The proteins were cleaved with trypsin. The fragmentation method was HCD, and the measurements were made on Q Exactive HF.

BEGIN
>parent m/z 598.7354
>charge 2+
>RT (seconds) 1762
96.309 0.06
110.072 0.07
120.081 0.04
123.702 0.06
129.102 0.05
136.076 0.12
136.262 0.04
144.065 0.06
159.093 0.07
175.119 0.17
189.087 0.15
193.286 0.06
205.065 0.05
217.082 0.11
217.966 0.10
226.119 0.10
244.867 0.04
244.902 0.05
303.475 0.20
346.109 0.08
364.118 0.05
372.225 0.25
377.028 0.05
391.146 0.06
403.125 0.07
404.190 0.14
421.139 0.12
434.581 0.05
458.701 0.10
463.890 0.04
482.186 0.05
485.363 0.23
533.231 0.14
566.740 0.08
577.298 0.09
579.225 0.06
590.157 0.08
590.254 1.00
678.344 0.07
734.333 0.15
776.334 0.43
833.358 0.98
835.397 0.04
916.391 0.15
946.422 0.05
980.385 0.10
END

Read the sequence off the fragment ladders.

Converting the precursor at m/z 598.7354 (2+) to neutral mass gives 1195.456 Da.

Stepping through the y ions from the C-terminus, beginning from water plus a proton (19.018):
y1 175.119: +156.101 = R
y3 404.190: +229.071 = a gap (could be D + N, in either order)
y4 533.231: +129.041 = E
y5 590.254: +57.023 = G
y6 776.334: +186.080 = W
y7 833.358: +57.024 = G
y8 980.385: +147.027 = M(+15.99)
Gap between the last y ion and the whole peptide (MH+): 216.08 = a gap (could be C + L/I, or D + T, or E + S, in either order)

With a proton (1.007) as the starting point, the b ladder from the N-terminus reads:
b2 217.082: +216.075 = a gap (could be C + L/I, or D + T, or E + S, in either order)
b3 364.118: +147.036 = M(+15.99)
b4 421.139: +57.021 = G

From these steps alone: [216.075 Da]M[Oxidation]GWGE[229.071 Da]R.

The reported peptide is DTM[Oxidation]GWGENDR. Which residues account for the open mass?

216.075 = DT (calculated 216.075)
229.071 = ND (calculated 229.070)
The whole peptide comes to 1195.456 Da, against 1195.456 measured.

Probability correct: 0.99
Assigned peaks:
imm. W 159.09
y1 175.12
a2 189.09
internal M[Oxidation]G 205.07
b2 217.08
b3-H2O 346.11
b3 364.12
internal M[Oxidation]GW 391.15
b4-H2O 403.13
y3 404.19
b4 421.14
y8-NH3^2 482.19
y4 533.23
p-CH4SO^2 566.74
y5 590.25
y6 776.33
y7 833.36
y8-CH4SO 916.39
y8 980.39